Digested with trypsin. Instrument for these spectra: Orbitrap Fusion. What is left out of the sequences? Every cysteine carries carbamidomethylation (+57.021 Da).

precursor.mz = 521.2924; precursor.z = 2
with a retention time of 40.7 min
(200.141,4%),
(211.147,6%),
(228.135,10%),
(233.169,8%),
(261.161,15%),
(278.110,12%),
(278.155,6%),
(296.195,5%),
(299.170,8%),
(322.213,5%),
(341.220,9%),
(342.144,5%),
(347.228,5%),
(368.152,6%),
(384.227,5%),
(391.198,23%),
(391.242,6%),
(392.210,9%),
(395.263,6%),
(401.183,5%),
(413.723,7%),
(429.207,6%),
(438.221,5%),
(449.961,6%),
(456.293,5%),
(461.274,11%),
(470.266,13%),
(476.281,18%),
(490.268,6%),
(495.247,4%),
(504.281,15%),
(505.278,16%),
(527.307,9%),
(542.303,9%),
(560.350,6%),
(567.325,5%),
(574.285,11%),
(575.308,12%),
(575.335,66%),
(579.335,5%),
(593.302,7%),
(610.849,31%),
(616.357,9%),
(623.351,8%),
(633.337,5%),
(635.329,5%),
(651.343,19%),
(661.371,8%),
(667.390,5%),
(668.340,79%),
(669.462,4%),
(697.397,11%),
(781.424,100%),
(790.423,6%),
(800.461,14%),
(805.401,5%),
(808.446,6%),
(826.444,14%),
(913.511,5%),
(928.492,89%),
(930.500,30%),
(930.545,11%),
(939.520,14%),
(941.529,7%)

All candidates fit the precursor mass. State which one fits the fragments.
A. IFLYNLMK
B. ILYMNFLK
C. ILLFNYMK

Best fit: A
Matches among the b and y ions: 8 for A, 3 for B and 2 for C.

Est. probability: 99%
Assigned peaks:
781.42	y6
928.49	y7
668.34	y5
391.20	int(LYN)
651.34	b5
505.28	y4
261.16	b2
504.28	int(LYNL)
233.17	a2
623.35	a5
278.16	y2
391.24	y3
633.34	b5-H2O